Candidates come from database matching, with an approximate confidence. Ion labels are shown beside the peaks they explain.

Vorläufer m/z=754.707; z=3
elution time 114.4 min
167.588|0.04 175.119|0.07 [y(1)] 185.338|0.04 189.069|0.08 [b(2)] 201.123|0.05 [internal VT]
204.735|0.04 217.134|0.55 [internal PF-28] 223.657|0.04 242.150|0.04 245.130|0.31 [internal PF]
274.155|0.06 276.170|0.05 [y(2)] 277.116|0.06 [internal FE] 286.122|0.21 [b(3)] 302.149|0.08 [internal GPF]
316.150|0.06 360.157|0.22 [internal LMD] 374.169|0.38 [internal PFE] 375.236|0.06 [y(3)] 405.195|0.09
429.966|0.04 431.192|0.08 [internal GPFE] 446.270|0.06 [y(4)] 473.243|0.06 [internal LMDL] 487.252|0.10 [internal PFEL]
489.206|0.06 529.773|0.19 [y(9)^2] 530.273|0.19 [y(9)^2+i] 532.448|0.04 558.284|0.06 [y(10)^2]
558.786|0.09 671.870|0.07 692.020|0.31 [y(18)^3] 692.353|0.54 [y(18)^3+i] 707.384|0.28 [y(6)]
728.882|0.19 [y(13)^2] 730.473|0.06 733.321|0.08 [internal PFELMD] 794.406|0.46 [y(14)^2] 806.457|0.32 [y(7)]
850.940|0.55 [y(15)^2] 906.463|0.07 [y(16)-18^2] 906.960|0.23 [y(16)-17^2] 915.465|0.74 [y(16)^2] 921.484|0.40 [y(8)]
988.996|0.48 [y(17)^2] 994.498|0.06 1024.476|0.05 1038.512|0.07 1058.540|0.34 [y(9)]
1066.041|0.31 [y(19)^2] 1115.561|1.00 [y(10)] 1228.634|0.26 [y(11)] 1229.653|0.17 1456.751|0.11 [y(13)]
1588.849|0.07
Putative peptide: MGPFELMDLIGHDVNFAVTR (firm)
Mods: none | Elemental formula: C101H156N26O29S2 | Calculated monoisotopic mass: 2261.0973 Da | Matched intensity: 89% | Bonds covered: 17 of 19 | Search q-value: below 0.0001 | Neutral mass: 2261.099 Da | Order taken from the database: D8-L9, N15-F16

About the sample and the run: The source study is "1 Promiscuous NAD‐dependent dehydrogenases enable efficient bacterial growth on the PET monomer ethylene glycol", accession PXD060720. The origin of the sample is Paracoccus denitrificans SD1. Sample details: material: cells. The sample was digested using trypsin. These are HCD spectra acquired on Orbitrap Exploris 480.